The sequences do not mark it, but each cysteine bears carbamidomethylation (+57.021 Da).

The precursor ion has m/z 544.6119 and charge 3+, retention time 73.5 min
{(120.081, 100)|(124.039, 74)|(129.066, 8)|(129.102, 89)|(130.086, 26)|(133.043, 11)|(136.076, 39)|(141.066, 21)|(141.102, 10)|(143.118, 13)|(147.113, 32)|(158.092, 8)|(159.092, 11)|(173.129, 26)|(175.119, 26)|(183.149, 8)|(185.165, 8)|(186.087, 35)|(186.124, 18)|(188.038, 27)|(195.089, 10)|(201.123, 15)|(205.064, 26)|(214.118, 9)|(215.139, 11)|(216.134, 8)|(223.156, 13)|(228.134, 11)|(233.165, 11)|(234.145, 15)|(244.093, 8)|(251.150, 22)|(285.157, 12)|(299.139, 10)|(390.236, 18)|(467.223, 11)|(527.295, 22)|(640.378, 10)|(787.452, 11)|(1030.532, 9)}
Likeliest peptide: GM(ox)ANVLNEFLHGVSK, firm
Calculated mass: 1630.8137 Da; Share of listed intensity explained: 47%; Backbone bonds with an ion: 8 of 14; Protein: Cytoplasmic filament protein A (cfpA, Q73PF7); Location: 568-582; Precursor neutral mass: 1630.814 Da; Termini: one end was not made by the enzyme
Labelled peaks: 120.081 is immonium F | 129.102 is y1-H2O | 130.086 is y1-NH3 | 141.066 is b2-CH4SO | 147.113 is y1 | 205.064 is b2 | 216.134 is y2-H2O | 234.145 is y2 | 285.157 is int(ANV) | 390.236 is y4 | 527.295 is y5 | 640.378 is y6 | 787.452 is y7 | 1030.532 is y9

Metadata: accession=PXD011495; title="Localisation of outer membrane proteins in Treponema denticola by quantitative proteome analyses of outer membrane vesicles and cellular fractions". Species: Treponema denticola ATCC 35405. Sample details: strain: ATCC 35405. The enzyme used for digestion was trypsin. Instrument used: Q Exactive.